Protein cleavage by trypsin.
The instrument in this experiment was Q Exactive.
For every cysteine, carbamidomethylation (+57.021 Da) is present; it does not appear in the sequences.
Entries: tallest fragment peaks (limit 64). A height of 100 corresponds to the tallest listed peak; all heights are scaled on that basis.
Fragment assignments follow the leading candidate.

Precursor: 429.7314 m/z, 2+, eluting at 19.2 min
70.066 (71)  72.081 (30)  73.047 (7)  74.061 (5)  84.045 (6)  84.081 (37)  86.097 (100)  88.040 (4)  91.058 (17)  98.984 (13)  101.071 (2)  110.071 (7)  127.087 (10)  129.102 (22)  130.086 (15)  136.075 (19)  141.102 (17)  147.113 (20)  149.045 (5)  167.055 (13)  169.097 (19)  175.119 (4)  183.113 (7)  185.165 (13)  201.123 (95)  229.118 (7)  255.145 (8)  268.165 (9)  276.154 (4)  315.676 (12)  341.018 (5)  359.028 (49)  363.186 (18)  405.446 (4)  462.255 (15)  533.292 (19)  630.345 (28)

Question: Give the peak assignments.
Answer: y1 = 147.113; y2 = 276.154; y3 = 363.186; y4 = 462.255; y5 = 533.292; y6 = 630.345; y6++ = 315.676; b2 = 229.118; y1-H2O = 129.102; y1-NH3 = 130.086; a1 = 88.040; a2 = 201.123; internal PA-CO = 141.102; internal PA = 169.097; internal PAV = 268.165; immonium P = 70.066; immonium V = 72.081; immonium E-H2O = 84.045; immonium K-NH3 = 84.081; immonium L/I = 86.097

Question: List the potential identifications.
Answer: DLPAVSEK
P(correct): 99%

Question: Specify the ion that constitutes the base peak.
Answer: m/z 86.097 is assigned as immonium L/I, that is, the immonium ion of leucine or isoleucine.

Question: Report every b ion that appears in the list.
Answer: b2.

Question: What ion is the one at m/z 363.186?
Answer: The annotation at m/z 363.186 is y3, which stands for the last 3 residues (SEK), charge 1+.

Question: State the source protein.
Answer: Pyruvate kinase PKM (PKM, P14618), residues 217 to 224.